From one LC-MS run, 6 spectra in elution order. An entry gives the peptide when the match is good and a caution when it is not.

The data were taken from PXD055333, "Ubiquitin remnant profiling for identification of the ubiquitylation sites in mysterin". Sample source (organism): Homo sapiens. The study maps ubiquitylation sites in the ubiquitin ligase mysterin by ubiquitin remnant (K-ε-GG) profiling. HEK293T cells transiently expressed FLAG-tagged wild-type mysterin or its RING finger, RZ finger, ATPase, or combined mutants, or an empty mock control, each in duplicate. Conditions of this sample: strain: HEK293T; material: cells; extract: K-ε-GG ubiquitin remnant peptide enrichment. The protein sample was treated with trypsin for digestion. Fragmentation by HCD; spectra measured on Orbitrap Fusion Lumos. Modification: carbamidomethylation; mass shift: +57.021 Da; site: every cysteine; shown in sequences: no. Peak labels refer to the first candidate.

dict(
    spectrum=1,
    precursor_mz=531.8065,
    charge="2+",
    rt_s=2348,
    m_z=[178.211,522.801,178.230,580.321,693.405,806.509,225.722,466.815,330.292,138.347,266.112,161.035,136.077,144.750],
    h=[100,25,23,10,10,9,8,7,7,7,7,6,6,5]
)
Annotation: 580.32 is y3; 693.41 is y4; 522.80 is precursor-H2O^2; 136.08 is Imm-Y
Top candidate: QQLLYK[GG]R (probable, 90%)

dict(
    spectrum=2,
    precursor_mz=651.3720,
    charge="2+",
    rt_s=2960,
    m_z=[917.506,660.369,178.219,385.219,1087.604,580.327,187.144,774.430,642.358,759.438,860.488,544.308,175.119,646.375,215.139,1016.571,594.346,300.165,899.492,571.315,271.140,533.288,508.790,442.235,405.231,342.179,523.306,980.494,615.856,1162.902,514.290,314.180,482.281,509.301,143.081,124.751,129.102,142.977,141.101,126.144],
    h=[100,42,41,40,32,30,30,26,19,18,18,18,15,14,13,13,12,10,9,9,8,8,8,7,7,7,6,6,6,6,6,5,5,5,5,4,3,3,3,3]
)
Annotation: 175.12 is y1; 405.23 is y3; 533.29 is y4; 646.38 is y5; 774.43 is y6; 1016.57 is y7; 508.79 is y7^2; 1087.60 is y8; 544.31 is y8^2; 215.14 is b2; 187.14 is a2; 642.36 is precursor-H2O^2
Top candidate: TIAK[GG]QIQMVR (secure, 99%)

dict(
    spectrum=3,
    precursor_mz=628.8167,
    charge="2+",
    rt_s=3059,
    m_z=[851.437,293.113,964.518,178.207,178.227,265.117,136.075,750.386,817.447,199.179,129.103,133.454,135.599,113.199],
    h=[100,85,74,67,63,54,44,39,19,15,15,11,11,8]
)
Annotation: 750.39 is y5; 851.44 is y6; 964.52 is y7; 293.11 is b2; 265.12 is a2; 136.08 is Imm-Y
Top candidate: YELTGK[GG]FER (probable, 90%)

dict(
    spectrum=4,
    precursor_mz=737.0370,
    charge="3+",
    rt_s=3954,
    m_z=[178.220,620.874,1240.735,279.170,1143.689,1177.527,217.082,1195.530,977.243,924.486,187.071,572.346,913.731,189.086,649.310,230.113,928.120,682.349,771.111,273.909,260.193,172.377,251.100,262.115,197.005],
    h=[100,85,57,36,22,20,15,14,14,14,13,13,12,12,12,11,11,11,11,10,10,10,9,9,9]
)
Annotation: 1143.69 is y9; 572.35 is y9^2; 1240.74 is y10; 620.87 is y10^2; 187.07 is b2
Top candidate: GEM[Oxidation]NYTQEPPVQKGFLLK[GG] (outside chance, 35%); GEM[Oxidation]NYTQEPPVQK[GG]GFLLK (outside chance, 25%)
The doubt is over which residue is modified.

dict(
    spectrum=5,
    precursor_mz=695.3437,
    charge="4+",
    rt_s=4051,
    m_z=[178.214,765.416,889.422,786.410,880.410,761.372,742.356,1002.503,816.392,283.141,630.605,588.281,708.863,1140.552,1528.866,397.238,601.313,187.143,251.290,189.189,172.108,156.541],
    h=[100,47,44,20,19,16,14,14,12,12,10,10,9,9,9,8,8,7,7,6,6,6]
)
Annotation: 765.42 is y6; 588.28 is b4; 742.36 is b6; 889.42 is b7; 1002.50 is b8; 816.39 is y15-NH3^2; 880.41 is y16-NH3^2; 283.14 is int PGQ
Top candidate: MK[GG]DVPGFLQQSQNSGPGQPAVWHR (uncertain, 60%)

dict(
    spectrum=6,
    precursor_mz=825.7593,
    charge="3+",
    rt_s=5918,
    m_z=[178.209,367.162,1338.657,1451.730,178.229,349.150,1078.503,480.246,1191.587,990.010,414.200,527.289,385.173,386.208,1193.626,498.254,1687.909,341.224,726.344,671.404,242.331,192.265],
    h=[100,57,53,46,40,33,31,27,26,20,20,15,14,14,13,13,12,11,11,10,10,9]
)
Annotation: 1078.50 is y8; 1191.59 is y9; 1338.66 is y10; 1451.73 is y11; 385.17 is b4; 498.25 is b5; 367.16 is b4-H2O; 480.25 is b5-H2O; 414.20 is int IADN
Top candidate: [Gln->pyro-Glu]-QATTIIADNIIFLSDQTKEK[GG]E (uncertain, 55%); [Gln->pyro-Glu]-QATTIIADNIIFLSDQTK[GG]EKE (outside chance, 35%)
The doubt is over which residue is modified.